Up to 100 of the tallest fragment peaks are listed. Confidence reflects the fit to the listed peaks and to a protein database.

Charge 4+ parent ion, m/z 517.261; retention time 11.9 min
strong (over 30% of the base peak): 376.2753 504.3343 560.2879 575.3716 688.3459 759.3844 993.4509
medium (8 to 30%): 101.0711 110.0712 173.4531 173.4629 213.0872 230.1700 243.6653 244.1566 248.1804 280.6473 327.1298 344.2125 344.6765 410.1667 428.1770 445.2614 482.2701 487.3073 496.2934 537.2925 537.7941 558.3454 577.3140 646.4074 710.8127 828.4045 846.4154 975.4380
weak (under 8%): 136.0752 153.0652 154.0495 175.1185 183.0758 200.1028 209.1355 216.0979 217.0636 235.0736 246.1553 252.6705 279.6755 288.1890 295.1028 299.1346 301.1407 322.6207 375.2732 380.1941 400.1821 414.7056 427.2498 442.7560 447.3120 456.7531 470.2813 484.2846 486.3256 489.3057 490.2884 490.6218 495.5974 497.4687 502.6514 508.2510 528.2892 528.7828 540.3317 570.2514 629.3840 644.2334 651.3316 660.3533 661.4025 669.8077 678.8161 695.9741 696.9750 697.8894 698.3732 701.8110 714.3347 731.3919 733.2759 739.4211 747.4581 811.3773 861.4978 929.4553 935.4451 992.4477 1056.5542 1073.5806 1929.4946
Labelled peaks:
y1 376.2753
y2 504.3343
y2++ 252.6705
y3 575.3716
y3++ 288.1890
y4 646.4074
y5 747.4581
y6 861.4978
y8 1073.5806
y8++ 537.2925
b1 344.2125
b2 445.2614
b3 560.2879
b4 688.3459
b5 759.3844
b6 846.4154
b7 993.4509
y2-H2O 486.3256
y2-NH3 487.3073
y2-NH3++ 244.1566
y3-NH3 558.3454
y3-NH3++ 279.6755
y4-NH3 629.3840
y8-NH3 1056.5542
y8-H2O++ 528.2892
y8-NH3++ 528.7828
b2-H2O 427.2498
b6-H2O 828.4045
b7-CH4SO 929.4553
b7-H2O 975.4380
a4 660.3533
a5 731.3919
int. QA 200.1028
int. PD 213.0872
int. NT 216.0979
int. SM[+15.9949]-H2O 217.0636
int. SM[+15.9949] 235.0736
int. PDN 327.1298
int. PDNT 428.1770
int. PDNTAA 570.2514
immonium Q 101.0711
whole tag 230.1700
y8++ iso1 537.7941
Possible identities: {"[+229.1629]-NTDQASM[+15.9949]PDNTAAQK[+229.1629]": 0.99}
Mods: a TMT 6/10/11-plex tag on the N-terminus, oxidation on M7 and a TMT 6/10/11-plex tag on K15 | Elemental formula: C78[13C]8H142N22[15N]2O32S | Calculated monoisotopic mass: 2065.0152 Da | Intensity explained: 68% | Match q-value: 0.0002 | Precursor neutral mass: 2065.015 Da

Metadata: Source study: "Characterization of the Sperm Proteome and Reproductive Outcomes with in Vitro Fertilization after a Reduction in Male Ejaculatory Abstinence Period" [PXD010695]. The sample was obtained from Homo sapiens. Sperm proteins digested with trypsin; label-free LC-MS/MS proteomics and analysis of lysine modifications (trimethyl, butyryl, propionyl, malonyl). Recorded for this sample: material: sperm from semen; clinical group: normal. Digested with trypsin. Instrument and fragmentation method: Orbitrap Fusion, HCD.